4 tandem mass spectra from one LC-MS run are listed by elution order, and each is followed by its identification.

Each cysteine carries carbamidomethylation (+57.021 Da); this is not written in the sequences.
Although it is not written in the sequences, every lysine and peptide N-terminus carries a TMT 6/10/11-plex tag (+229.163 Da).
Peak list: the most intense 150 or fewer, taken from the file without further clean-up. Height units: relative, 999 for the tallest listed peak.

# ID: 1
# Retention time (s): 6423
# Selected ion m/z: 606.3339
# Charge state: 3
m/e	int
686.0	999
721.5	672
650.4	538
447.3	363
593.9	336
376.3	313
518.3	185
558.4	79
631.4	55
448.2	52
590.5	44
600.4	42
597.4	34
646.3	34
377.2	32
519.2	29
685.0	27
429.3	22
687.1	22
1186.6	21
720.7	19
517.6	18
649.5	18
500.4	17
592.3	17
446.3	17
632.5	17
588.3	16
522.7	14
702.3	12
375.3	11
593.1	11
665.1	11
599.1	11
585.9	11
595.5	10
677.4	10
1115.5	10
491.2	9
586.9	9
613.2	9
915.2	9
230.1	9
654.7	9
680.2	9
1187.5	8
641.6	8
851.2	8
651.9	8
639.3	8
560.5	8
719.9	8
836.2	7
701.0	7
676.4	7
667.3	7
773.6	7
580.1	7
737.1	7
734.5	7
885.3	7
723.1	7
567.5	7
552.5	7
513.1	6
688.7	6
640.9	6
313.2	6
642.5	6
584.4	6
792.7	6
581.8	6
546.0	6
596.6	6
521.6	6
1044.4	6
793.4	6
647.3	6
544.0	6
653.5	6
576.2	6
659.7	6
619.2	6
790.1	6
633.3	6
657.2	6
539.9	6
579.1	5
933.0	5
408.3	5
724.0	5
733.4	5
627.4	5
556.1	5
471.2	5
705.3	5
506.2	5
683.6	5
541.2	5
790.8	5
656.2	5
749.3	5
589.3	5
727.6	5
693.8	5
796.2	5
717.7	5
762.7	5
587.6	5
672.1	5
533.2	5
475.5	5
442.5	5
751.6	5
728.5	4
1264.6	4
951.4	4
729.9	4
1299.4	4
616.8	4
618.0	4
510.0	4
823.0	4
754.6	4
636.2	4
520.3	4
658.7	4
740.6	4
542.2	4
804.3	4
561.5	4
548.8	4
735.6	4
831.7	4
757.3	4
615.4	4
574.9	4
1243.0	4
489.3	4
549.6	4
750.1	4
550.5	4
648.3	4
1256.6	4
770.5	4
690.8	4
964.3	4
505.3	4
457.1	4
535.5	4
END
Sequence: DLGMPDGEAALAAK (strong)
Precursor neutral mass: 1815.980 Da
Fragment annotation: y1 376.3 | y2 447.3 | y3 518.3 | y4 631.4 | b4 646.3 | b9++ 558.4 | b10 1186.6 | b10++ 593.9 | b11++ 650.4 | b12++ 686.0 | b13++ 721.5 | y2-H2O 429.3 | precursor-H2O+++ 600.4 | y1 iso1 377.2 | y2 iso1 448.2 | y3 iso1 519.2 | y4 iso1 632.5 | b4 iso1 647.3 | b10 iso1 1187.5

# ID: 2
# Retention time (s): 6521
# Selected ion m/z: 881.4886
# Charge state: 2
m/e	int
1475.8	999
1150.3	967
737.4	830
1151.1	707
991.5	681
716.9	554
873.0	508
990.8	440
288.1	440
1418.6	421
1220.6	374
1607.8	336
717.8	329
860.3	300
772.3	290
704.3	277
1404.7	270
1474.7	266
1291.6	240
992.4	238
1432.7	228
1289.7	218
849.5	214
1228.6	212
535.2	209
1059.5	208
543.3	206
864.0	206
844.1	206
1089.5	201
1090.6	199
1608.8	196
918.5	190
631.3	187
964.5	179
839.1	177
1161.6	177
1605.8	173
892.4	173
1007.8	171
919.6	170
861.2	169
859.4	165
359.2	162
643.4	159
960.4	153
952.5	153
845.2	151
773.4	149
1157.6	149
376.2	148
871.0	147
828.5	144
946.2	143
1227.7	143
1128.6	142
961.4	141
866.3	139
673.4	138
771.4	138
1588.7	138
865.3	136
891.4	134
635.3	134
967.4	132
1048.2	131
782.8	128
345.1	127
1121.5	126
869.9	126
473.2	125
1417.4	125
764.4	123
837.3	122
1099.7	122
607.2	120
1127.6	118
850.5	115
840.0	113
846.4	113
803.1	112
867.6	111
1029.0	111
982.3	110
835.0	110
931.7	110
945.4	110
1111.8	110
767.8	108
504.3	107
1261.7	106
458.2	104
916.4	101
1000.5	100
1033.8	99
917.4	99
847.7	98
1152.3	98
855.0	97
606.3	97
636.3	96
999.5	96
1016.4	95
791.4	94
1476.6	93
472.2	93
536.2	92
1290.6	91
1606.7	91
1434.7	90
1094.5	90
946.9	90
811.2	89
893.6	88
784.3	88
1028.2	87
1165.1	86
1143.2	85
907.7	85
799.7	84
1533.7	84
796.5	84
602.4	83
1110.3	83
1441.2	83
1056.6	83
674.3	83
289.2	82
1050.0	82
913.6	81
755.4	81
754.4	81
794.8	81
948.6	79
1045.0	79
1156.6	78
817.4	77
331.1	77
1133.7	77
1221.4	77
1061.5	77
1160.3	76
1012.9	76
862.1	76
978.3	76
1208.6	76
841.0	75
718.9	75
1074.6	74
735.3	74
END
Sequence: ELYQQVVAQADLR (strong)
Precursor neutral mass: 1760.963 Da
Fragment annotation: y2 288.1 | y5 602.4 | y6 673.4 | y7 772.3 | y9 999.5 | y10 1127.6 | b1 359.2 | b2 472.2 | b3 635.3 | b5 891.4 | b7 1089.5 | b11 1474.7 | a1 331.1 | a3 607.2 | a4 735.3 | a7 1061.5 | y7 iso1 773.4

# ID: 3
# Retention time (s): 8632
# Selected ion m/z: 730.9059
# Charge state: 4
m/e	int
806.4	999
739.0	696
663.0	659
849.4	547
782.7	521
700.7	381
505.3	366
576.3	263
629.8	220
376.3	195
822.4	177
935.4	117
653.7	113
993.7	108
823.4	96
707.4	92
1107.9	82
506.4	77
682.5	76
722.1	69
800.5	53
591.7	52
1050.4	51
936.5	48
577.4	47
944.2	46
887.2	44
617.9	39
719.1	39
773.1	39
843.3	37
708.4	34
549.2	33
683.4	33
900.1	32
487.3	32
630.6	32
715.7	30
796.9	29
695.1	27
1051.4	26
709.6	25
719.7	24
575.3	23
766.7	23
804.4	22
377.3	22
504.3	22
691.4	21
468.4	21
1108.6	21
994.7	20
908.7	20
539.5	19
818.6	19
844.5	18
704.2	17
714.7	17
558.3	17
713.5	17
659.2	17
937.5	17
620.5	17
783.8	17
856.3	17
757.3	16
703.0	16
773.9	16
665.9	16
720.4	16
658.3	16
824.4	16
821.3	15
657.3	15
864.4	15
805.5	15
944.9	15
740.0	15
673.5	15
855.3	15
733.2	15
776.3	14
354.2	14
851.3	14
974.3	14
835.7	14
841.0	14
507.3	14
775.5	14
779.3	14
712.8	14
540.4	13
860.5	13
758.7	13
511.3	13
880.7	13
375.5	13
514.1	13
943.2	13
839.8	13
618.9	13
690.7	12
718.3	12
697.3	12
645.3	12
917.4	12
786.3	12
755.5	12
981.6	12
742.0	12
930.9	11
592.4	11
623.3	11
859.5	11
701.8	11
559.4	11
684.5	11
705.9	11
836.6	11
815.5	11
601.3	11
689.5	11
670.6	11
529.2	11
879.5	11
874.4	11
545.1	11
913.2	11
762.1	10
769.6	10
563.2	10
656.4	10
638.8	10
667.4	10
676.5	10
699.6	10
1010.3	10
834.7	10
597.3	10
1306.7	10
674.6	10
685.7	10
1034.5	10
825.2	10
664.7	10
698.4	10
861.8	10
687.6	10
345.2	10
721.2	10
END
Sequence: RLEGELVAHEPAIQNVLDMAEK (very strong)
Precursor neutral mass: 2919.594 Da
Fragment annotation: y1 376.3 | y2 505.3 | y3 576.3 | y4 707.4 | y5 822.4 | y6 935.4 | y6++ 468.4 | b9++ 617.9 | b10++ 682.5 | b14++ 887.2 | b15++ 944.2 | b16++ 993.7 | b16+++ 663.0 | b17+++ 700.7 | b18++ 1107.9 | b18+++ 739.0 | b19+++ 782.7 | b20+++ 806.4 | b21+++ 849.4 | y2-H2O 487.3 | y5-H2O 804.4 | b15+++ or y9-H2O++ 629.8 | y1 iso1 377.3 | y2 iso1 506.4 | y3 iso1 577.4 | y4 iso1 708.4 | y5-H2O iso1 805.5 | y5 iso1 823.4 | y6 iso1 936.5

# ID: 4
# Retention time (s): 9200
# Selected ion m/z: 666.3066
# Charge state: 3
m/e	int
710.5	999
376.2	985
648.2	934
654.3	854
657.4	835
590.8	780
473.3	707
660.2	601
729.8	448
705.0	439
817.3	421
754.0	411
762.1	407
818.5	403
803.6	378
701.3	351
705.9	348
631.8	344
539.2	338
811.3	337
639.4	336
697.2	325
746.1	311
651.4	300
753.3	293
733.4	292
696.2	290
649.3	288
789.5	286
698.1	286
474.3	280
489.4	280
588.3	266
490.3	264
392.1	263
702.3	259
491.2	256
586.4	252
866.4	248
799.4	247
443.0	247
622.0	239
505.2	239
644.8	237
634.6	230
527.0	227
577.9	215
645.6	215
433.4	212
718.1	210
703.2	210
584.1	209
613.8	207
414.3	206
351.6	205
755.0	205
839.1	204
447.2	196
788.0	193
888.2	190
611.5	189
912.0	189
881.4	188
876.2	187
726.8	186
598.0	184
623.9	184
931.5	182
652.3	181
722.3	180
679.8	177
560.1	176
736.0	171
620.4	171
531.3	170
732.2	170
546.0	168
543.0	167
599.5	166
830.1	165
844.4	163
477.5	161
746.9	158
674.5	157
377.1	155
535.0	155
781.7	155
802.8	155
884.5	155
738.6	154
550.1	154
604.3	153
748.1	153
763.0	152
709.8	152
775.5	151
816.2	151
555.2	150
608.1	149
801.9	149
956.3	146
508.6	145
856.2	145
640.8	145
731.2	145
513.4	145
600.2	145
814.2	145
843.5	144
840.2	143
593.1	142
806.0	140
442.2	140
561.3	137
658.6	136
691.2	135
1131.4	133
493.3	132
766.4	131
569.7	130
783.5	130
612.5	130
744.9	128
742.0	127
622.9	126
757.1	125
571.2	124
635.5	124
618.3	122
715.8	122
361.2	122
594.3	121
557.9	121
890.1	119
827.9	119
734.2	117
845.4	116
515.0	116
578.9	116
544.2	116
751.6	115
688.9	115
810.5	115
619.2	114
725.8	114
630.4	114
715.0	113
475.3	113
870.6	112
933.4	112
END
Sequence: DGFFGLDQADYFGCR (strong)
Precursor neutral mass: 1995.898 Da
Fragment annotation: y3 392.1 | y4 539.2 | y6 817.3 | y7 888.2 | y9 1131.4 | y11++ 651.4 | b5 753.3 | b6 866.4 | b9++ 590.8 | b10++ 648.2 | b11++ 729.8 | b12++ 803.6 | b14++ 912.0 | b10-H2O++ 639.4

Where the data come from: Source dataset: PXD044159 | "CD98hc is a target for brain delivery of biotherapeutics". The sample analysed here came from Homo sapiens. The proteins underwent trypsin digestion. Peptides were fragmented with CID and the spectra were recorded on Orbitrap Fusion. MS2 resolution: low (0.5 m/z tolerance).